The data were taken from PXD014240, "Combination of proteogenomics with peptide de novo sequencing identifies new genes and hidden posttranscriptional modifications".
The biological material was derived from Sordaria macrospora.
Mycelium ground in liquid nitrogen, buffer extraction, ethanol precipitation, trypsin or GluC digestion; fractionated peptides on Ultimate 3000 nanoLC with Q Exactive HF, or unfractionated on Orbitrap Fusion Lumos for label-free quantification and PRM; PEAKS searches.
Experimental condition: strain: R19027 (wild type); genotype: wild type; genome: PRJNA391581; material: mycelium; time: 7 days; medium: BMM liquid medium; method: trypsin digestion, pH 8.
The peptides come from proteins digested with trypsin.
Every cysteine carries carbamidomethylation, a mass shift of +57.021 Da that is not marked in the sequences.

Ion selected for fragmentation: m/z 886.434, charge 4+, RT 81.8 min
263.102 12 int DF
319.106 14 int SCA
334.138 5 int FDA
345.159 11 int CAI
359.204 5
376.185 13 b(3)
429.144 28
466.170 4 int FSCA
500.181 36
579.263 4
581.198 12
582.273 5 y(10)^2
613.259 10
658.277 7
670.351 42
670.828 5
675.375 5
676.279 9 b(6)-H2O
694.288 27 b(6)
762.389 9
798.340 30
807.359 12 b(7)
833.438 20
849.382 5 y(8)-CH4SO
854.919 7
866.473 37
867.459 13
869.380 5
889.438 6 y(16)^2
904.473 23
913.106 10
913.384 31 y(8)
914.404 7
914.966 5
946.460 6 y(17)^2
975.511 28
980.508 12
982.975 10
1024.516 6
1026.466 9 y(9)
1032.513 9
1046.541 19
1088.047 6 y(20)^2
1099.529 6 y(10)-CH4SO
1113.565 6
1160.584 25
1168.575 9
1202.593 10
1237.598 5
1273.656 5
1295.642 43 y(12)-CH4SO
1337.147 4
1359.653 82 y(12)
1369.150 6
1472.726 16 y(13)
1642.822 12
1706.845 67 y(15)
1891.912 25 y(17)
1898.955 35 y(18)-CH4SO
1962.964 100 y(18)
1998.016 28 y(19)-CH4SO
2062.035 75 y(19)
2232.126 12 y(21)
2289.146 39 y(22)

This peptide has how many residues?
The peptide is 33 residues long.

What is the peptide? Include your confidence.
LDFSCAIFDANGGLVANAPHLPVHLGSM(ox)STCVR
P(correct): 0.99
Lower-ranked matches: -